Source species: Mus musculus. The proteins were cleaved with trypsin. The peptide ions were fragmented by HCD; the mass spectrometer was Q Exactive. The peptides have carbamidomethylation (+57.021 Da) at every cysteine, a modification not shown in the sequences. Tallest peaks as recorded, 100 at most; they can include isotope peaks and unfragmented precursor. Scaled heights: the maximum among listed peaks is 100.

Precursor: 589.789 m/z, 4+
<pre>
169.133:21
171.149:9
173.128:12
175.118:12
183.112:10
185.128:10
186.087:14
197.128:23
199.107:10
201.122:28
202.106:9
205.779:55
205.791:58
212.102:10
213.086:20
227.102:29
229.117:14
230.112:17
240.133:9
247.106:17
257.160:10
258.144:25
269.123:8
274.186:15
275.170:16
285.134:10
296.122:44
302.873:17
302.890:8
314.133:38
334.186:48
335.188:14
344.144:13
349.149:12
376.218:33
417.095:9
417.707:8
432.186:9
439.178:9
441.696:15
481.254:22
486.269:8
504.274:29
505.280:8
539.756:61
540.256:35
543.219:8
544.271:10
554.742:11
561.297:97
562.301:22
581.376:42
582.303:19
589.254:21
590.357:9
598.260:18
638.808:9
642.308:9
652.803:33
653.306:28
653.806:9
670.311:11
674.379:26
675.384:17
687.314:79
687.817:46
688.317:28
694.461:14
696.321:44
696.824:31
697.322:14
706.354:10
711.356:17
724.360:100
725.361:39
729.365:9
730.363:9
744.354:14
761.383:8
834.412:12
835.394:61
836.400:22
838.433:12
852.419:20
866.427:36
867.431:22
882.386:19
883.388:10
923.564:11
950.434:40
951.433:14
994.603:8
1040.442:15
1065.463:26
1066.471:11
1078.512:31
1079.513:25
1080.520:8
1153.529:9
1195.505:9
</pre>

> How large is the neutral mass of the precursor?
2355.127 Da, where the mass equals 4 times (m/z − 1.00728).

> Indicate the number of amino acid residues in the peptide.
It has 20 residues.

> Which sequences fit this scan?
* (+26)-VAHFTFHPDPESLQYGQTQK (strong, 90%)

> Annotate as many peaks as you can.
169.133 a2; 173.128 int. SL-CO; 183.112 int. SL-H2O; 186.087 int. GQ; 197.128 b2; 199.107 int. PE-CO; 201.122 int. SL; 212.102 int. QT-H2O; 213.086 int. PD; 227.102 int. PE; 230.112 int. QT; 257.160 y2-H2O; 258.144 y2-NH3; 275.170 y2; 285.134 int. HF; 296.122 int. PES-H2O; 314.133 int. PES; 334.186 b3; 335.188 b3 M+1; 349.149 int. QYG; 376.218 y3; 417.707 y7-H2O^2; 439.178 int. PDPE; 481.254 b4; 486.269 y4-H2O; 504.274 y4; 505.280 y4 M+1; 539.756 b9^2; 540.256 b9^2 M+1; 544.271 y5-NH3; 561.297 y5; 562.301 y5 M+1; 582.303 b5; 652.803 b11^2; 653.306 b11^2 M+1; 653.806 b11^2 M+2; 687.314 b12-H2O^2; 687.817 b12-H2O^2 M+1; 688.317 b12-H2O^2 M+2; 696.321 b12^2; 696.824 b12^2 M+1; 697.322 b12^2 M+2; 706.354 y6-H2O; 711.356 b6-H2O; 724.360 y6; 725.361 y6 M+1; 729.365 b6; 744.354 y19^3; 834.412 y7-H2O; 835.394 y7-NH3; 836.400 y7-NH3 M+1; 838.433 a7; 852.419 y7; 866.427 b7; 867.431 b7 M+1; 1078.512 b9; 1079.513 b9 M+1; 1080.520 b9 M+2

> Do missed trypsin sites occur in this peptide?
No missed cleavages.

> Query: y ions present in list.
y2, y3, y4, y5, y6, y7 and y19.